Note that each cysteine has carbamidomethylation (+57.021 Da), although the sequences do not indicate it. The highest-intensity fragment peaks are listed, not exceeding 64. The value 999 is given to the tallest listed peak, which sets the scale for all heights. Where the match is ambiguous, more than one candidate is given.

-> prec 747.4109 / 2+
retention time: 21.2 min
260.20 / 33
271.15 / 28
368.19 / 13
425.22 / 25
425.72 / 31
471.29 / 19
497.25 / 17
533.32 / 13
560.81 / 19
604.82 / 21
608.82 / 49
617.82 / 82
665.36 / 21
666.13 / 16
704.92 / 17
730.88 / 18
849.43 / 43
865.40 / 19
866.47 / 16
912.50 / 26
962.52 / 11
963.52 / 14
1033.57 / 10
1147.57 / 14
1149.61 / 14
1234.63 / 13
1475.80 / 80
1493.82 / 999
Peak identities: 260.20: y2, 271.15: b2, 425.22: b7^2+, 608.82: b11-18^2+, 617.82: b11^2+, 665.36: b12-18^2+, 849.43: b7, 962.52: b8, 1033.57: b9, 1147.57: b10, 1234.63: b11, 1493.82: precursor
Leading candidate: NRVVNEHLANSLK - near certain
Modified residues: none
Elemental formula: C63H108N22O20
Monoisotopic mass: 1492.8110 Da
Mass error: -2.5 ppm
Matched intensity: 79%
Neutral mass: 1492.807 Da

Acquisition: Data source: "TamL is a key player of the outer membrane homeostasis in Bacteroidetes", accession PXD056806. This one is from Flavobacterium johnsoniae. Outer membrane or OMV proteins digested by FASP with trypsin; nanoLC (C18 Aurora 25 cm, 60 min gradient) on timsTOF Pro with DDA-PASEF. Experimental condition: medium: CYE medium. The proteins were cleaved with trypsin. The mass spectrometer used for acquisition was timsTOF Pro.